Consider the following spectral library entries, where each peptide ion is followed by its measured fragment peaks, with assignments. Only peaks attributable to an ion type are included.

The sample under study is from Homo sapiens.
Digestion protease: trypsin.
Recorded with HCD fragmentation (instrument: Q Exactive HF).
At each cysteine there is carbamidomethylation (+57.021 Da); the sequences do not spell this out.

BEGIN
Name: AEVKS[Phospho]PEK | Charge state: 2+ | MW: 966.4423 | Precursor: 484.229
Ion m/z, Relative intensity, Ion
129.103, 78, y1-18
130.087, 22, y1-17
147.113, 51, y1
173.092, 68, a2
199.108, 3, int. PE-28
201.087, 96, b2
227.102, 6, int. PE
228.171, 19, int. VK
258.146, 5, y2-18
272.160, 4, a3
276.155, 4, y2
300.155, 9, b3
334.654, 4, y5(2+)
335.200, 21, y6-98(2+)
355.197, 4, y3-18
373.208, 48, y3
375.183, 3, y6-18(2+)
384.189, 36, y6(2+)
399.720, 7, y7-98(2+)
435.239, 100, precursor-98(2+)
439.705, 22, y7-18(2+)
442.230, 41, y4-98
448.710, 9, y7(2+)
475.221, 4, precursor-18(2+)
497.272, 18, b5-98
522.196, 5, y4-18
540.206, 10, y4
570.325, 28, y5-98
595.248, 3, b5
668.302, 27, y5
669.394, 39, y6-98
723.366, 9, b7-98
767.371, 47, y6
798.435, 6, y7-98
821.345, 4, b7
896.412, 3, y7
END
Estimated probability: 99%

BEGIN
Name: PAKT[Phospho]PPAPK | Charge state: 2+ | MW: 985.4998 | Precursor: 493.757
Ion m/z, Relative intensity, Ion
129.103, 53, y1-18
130.087, 6, y1-17
141.102, 24, a2
147.113, 17, y1
169.097, 20, b2
226.155, 15, y2-18
244.166, 40, y2
266.150, 7, int. PPA
297.192, 19, b3
315.203, 5, y3
323.190, 8, b7-98(2+)
337.153, 6, y6-17(2+)
360.723, 4, y7-98(2+)
371.716, 8, b8-98(2+)
372.179, 4, b7(2+)
380.229, 45, b4-98
396.242, 5, y8-98(2+)
409.712, 8, y7(2+)
444.769, 52, precursor-98(2+)
477.283, 4, b5-98
478.207, 7, b4
509.308, 100, y5
592.346, 24, y6-98
645.372, 18, b7-98
720.441, 7, y7-98
743.349, 7, b7
791.477, 3, y8-98
818.416, 14, y7
889.454, 13, y8
END
Estimated probability: 99%